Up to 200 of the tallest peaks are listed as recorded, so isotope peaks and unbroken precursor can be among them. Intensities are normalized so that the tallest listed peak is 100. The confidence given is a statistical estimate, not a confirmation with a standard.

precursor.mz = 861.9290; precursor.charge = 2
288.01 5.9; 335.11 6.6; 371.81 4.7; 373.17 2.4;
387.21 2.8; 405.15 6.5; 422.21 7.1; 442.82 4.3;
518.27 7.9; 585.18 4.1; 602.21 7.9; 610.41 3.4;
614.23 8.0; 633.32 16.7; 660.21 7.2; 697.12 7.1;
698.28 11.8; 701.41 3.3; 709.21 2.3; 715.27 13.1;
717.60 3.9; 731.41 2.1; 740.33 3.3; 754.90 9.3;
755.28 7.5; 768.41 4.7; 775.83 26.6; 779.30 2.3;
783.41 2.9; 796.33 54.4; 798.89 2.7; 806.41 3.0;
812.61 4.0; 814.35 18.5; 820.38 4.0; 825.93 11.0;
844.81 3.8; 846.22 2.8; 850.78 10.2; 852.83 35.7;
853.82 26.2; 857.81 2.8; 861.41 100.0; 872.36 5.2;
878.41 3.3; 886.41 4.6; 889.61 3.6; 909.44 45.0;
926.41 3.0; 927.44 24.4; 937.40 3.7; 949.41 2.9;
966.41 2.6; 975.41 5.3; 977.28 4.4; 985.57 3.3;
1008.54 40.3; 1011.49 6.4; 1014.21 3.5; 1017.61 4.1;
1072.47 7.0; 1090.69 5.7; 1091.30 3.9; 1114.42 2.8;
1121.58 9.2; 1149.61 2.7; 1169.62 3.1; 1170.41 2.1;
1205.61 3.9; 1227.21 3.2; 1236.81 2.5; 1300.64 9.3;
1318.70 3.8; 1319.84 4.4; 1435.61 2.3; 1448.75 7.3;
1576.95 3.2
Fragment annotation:
y3 +EEK 405.15
y4 +L 518.27
y5 +D 633.32
y6 +Y 796.33
y7 +I 909.44
y8 +V 1008.54
y9 +I 1121.58
y12^2+ +END 740.33
y13^2+ +A 775.83
b4 373.17
b6 +ND 602.21
b7 +I 715.27
b8 +V 814.35
b9 +I 927.44
b11 +YD 1205.61
b12 +L 1318.70
y3-18 387.21
y6-17 779.30
b6-17 585.18
b7-17 698.28
b10-18 1072.47
b12-18 1300.64
p-18^2+ 852.83
Suggested sequence: TAAENDIVIYDLEEK (prob. 0.99)
Modified residues: none
Intensity explained: 50%
Bond coverage: 10 of 14
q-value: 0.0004
Measured neutral mass: 1721.843 Da
Stretches of unproven order: T1-A2, N5-D6, E13-K15

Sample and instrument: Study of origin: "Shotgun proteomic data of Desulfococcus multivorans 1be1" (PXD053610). The sample comes from Desulfococcus multivorans DSM 2059. The sample: strain: 1be1 (DSM 2059); material: cells; extract: whole-cell lysate, tryptic digest (soluble proteins, shotgun). Proteins were digested with trypsin. Analysis was carried out on Bruker Daltonics amaZon series. Fragment masses are of low resolution, good to about 0.5 m/z.